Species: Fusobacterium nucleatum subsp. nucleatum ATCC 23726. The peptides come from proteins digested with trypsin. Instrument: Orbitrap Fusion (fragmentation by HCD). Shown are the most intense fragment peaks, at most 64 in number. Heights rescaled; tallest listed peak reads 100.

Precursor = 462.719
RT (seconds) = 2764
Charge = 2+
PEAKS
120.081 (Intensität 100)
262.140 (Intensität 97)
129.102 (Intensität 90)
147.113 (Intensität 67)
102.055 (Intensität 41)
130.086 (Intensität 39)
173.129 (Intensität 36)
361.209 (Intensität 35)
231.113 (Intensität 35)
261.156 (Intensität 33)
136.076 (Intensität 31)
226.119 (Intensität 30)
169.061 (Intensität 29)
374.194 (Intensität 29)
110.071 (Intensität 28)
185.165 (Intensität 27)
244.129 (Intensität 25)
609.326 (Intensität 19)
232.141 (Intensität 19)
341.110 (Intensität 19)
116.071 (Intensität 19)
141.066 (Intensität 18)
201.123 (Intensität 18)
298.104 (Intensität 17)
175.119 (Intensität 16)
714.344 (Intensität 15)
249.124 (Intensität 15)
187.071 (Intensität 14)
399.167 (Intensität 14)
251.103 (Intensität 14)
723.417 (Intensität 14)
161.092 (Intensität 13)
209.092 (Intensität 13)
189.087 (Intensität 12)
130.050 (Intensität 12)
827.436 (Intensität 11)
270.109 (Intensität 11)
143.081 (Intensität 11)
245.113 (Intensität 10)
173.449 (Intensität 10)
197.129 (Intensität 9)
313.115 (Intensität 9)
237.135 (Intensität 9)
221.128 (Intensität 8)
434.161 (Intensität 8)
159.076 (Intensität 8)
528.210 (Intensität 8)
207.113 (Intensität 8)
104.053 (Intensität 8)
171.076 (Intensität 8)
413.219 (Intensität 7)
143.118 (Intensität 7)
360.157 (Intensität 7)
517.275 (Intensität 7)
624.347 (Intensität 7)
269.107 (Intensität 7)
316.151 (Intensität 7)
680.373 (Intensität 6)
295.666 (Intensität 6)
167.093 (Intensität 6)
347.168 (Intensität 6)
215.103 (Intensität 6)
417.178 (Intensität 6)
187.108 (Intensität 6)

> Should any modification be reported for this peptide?
No, none to report.

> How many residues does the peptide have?
Its length is 8 residues.

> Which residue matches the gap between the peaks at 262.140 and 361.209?
Here the gap is 99.069, a match for valine (V) with its residue mass of 99.068.

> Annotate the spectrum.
[(102.06, "a1"), (120.08, "F immonium"), (129.10, "y1-H2O"), (130.09, "y1-NH3"), (147.11, "y1"), (159.08, "a2"), (169.06, "b2-H2O"), (187.07, "b2"), (244.13, "y2-H2O"), (245.11, "y2-NH3"), (262.14, "y2"), (298.10, "b3-H2O"), (316.15, "int. TVD"), (361.21, "y3"), (609.33, "y5")]

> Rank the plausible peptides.
- EGEFTVDK (confidence 99%)